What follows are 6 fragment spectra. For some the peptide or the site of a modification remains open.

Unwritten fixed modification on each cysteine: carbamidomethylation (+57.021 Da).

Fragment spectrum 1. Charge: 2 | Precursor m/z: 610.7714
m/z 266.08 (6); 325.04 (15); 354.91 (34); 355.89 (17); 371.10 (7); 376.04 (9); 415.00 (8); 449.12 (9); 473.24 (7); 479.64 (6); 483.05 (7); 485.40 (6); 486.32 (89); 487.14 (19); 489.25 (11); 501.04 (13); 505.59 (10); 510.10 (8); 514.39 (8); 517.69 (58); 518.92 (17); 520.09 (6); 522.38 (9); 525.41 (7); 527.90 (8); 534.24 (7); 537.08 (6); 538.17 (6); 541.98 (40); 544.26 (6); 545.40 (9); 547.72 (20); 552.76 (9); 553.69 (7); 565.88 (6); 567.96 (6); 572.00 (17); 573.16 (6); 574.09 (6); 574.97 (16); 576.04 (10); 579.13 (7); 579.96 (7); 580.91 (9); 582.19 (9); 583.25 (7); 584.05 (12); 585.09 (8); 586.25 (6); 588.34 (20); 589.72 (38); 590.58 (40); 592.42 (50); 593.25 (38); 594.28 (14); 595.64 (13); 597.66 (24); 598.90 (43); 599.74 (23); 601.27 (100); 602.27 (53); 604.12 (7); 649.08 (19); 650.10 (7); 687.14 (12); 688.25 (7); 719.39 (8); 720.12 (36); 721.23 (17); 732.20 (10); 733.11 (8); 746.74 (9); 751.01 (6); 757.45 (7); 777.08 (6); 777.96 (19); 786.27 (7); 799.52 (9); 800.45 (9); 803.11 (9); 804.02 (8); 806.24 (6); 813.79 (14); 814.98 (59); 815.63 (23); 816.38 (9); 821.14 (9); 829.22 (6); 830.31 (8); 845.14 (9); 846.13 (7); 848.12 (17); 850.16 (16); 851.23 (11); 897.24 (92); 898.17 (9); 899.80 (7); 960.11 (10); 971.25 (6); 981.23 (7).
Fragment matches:
  376.04 y3 +DNK
  489.25 y4 +L
  649.08 y5 +C
  325.04 y5^2
  720.12 y6 +A
  848.12 y7 +Q
  517.69 y8^2 +W
  501.04 b4
  572.00 b5 +A
  732.20 b6 +C
  845.14 b7 +L
  960.11 b8 +D
  830.31 y7-18
  354.91 b3-18
  483.05 b4-18
  601.27 parent-18^2
  573.16 b5+i
  650.10 y5+i
  721.23 y6+i
Proposed sequence: ADWQACLDNK - 0.99
Precursor error: -0.8 ppm
Source protein: Aconitate hydratase (KP509_10G044400, A0A8T2TYH3)
Order taken from the database: A1-D2, N9-K10

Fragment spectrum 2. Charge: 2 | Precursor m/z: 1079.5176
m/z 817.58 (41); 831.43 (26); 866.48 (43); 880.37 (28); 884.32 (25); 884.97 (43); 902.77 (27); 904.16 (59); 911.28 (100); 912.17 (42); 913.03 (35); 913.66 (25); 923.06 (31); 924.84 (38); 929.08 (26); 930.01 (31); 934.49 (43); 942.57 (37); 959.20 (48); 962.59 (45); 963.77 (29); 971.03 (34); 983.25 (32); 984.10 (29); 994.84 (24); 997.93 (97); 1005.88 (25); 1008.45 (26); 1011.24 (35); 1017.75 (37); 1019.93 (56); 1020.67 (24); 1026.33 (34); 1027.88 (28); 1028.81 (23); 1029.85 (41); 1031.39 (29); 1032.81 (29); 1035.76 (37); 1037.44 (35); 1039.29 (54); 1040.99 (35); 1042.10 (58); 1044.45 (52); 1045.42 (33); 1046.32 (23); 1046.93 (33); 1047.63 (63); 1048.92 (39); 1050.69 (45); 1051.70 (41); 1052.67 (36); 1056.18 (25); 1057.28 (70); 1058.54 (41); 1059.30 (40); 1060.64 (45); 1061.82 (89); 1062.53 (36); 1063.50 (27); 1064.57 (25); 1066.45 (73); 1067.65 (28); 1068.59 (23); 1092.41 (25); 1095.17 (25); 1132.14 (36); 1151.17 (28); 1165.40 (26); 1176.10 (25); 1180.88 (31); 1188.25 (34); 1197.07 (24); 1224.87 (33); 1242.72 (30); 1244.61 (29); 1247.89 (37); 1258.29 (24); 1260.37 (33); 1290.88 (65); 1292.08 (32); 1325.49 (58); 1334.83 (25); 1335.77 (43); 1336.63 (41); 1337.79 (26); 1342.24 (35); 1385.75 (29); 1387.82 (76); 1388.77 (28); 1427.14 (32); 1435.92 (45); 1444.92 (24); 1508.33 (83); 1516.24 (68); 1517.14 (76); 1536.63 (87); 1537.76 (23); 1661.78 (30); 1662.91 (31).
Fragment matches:
  866.48 y8
  1066.45 y10 +TV
  1165.40 y11 +V
  1336.63 y13 +GN
  1536.63 y15 +SL
  1092.41 b11
  1337.79 y13+i
  1537.76 y15+i
Proposed sequence: TSYGNVSLGNVTVDM[Oxidation]AIGGMR - 0.80; or TSYGNVSLGNVTVDMAIGGM[Oxidation]R - 0.10
Source protein: Citrate synthase (KP509_34G074100, A0A8T2QLN8)

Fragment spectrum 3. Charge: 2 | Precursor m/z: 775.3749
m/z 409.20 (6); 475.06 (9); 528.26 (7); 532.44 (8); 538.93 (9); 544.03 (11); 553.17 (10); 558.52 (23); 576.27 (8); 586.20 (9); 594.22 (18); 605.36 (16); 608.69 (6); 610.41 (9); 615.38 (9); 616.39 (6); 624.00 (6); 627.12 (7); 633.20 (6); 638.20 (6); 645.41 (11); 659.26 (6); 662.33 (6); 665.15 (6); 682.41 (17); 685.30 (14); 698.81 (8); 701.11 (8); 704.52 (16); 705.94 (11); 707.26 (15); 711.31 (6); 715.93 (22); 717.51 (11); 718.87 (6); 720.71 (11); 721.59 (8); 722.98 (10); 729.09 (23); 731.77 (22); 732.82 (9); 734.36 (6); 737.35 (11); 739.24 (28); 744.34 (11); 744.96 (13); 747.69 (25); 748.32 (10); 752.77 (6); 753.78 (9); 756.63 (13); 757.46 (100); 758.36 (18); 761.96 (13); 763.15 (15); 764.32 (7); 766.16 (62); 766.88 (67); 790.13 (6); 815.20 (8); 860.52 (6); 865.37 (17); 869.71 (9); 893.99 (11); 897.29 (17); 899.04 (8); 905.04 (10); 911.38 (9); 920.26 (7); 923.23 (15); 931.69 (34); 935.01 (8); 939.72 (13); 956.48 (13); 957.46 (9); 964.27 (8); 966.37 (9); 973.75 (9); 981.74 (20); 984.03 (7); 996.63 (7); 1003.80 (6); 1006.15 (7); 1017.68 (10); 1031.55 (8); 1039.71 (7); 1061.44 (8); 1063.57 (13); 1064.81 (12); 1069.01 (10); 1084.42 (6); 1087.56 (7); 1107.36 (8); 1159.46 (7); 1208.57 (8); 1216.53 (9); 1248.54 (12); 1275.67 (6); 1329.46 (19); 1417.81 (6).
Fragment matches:
  594.22 y5
  707.26 y6 +I
  865.37 y8 +SA
  586.20 b6
  685.30 b7 +V
  956.48 b10 +SAI
  1087.56 b11 +M
  1216.53 b12 +E
  744.34 a8
  766.16 parent-18^2
  957.46 b10+i
Proposed sequence: NADGDIVSAIMELTT - 0.99
Precursor error: +0.7 ppm
Source protein: NAC-A/B domain-containing protein (KP509_26G019100, A0A8T2RK52)
Order taken from the database: N1-I6, S8-A9, L13-T15

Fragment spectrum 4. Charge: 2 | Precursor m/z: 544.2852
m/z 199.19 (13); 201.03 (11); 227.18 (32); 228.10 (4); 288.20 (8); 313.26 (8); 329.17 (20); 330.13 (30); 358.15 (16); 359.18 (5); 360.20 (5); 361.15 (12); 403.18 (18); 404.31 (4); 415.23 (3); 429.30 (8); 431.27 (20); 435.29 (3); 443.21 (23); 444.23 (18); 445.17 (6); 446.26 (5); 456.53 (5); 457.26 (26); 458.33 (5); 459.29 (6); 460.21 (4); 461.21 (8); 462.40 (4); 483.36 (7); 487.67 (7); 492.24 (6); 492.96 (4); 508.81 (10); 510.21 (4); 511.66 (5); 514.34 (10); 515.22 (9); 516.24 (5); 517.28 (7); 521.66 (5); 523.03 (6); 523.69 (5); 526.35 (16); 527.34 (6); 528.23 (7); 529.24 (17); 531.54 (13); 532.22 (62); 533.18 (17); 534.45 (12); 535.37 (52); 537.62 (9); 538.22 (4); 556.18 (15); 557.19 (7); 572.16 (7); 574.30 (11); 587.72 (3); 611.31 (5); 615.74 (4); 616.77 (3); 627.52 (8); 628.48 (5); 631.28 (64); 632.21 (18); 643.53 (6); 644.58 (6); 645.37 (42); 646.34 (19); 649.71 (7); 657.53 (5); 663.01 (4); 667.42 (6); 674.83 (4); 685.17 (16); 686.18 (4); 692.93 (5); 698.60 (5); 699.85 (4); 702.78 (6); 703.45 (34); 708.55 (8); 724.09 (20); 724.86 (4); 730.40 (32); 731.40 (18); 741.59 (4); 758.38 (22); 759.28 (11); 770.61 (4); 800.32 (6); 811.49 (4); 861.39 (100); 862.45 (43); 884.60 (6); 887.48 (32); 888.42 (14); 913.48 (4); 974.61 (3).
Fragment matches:
  288.20 y2 +LR
  403.18 y3 +D
  532.22 y4 +E
  645.37 y5 +L
  758.38 y6 +L
  887.48 y7 +E
  508.81 y8^2 +E
  201.03 b2 +AE
  330.13 b3 +E
  443.21 b4 +L
  556.18 b5 +L
  800.32 b7 +ED
  913.48 b8 +L
  538.22 b5-18
  667.42 b6-18
  415.23 a4
  535.37 parent-18^2
  404.31 y3+i
  533.18 y4+i
  646.34 y5+i
  759.28 y6+i
  888.42 y7+i
Proposed sequence: AEELLEDLR - 0.99
Precursor error: +0.1 ppm
Order taken from the database: none

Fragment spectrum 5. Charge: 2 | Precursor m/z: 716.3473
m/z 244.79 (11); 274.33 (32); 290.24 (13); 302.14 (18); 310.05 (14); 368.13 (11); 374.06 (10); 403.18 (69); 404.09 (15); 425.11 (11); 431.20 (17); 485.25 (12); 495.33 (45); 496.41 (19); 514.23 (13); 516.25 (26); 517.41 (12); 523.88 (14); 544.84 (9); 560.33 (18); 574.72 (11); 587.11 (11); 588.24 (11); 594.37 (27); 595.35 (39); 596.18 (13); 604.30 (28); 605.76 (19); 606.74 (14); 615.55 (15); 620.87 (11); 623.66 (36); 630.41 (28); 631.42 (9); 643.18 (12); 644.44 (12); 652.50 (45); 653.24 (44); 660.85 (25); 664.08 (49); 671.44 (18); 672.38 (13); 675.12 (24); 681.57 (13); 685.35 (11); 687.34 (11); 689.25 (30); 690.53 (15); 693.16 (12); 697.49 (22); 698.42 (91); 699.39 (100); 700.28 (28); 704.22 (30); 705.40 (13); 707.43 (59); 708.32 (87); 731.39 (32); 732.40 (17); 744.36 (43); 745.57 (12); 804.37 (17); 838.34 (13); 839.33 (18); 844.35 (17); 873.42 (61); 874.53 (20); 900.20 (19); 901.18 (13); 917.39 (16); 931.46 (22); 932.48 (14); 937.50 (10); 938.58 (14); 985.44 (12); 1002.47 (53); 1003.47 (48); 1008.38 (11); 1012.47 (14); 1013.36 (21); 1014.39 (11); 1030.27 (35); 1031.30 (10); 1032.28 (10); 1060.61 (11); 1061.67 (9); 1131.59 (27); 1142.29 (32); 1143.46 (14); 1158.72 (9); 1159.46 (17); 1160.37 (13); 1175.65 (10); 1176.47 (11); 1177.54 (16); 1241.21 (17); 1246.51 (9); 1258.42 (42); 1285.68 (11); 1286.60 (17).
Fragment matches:
  310.05 y2 +YK
  495.33 y4 +AN
  594.37 y5 +V
  731.39 y6 +H
  844.35 y7 +L
  931.46 y8 +S
  1060.61 y9 +E
  1175.65 y10 +D
  1246.51 y11 +A
  652.50 y12^2 +G
  588.24 b7
  838.34 b9 +LH
  937.50 b10 +V
  1008.38 b11 +A
  1285.68 b13 or y12-18
  707.43 parent-18^2
  708.32 parent-17^2
  496.41 y4+i
  732.40 y6+i
  932.48 y8+i
  1061.67 y9+i
Proposed sequence: GAGADESLHVANYK - 0.90
Precursor error: +0.7 ppm
Source protein: Fructose-bisphosphate aldolase (KP509_13G046200, A0A8T2TD91)
Order taken from the database: G1-A2, Y13-K14

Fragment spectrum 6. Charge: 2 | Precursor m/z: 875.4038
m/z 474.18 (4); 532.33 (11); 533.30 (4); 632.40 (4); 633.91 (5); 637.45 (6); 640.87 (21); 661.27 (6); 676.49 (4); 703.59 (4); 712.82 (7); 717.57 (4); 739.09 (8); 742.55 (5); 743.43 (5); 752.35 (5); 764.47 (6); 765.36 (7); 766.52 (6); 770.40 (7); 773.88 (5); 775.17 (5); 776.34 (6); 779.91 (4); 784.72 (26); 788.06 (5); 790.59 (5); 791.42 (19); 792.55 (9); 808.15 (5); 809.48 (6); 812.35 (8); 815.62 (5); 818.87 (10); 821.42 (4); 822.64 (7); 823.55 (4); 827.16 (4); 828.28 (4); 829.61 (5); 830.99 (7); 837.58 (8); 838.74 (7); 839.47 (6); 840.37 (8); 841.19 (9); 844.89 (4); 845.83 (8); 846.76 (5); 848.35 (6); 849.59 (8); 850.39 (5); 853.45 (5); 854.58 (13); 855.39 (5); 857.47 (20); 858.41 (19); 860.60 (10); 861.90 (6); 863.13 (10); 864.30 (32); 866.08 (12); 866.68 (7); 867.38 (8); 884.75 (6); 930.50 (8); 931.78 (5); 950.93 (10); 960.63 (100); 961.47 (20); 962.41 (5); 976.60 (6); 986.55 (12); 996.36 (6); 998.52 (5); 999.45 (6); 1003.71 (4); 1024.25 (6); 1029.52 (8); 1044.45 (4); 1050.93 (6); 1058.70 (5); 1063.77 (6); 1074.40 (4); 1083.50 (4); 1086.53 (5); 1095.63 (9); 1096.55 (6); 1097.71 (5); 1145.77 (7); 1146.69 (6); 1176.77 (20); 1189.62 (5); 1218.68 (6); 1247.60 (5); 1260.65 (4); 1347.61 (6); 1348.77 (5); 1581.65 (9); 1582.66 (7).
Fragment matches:
  474.18 y4
  637.45 y5 +Y
  867.38 y7 +TE
  998.52 y8 +M
  1260.65 y10 +DF
  739.09 y12^2 +ES
  752.35 b7
Proposed sequence: TTAESDFMTEYVVTR - 0.90
Precursor error: +0.2 ppm
Source protein: Mitogen-activated protein kinase (KP509_33G062300, A0A8T2QPU3)
Order taken from the database: T1-A3, E4-S5, D6-F7, T9-E10, V12-R15

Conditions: The sample was taken from Ceratopteris richardii. The protease here was trypsin. Instrument = Orbitrap Fusion. Fragments were measured at unit resolution, so match them within 0.5 m/z.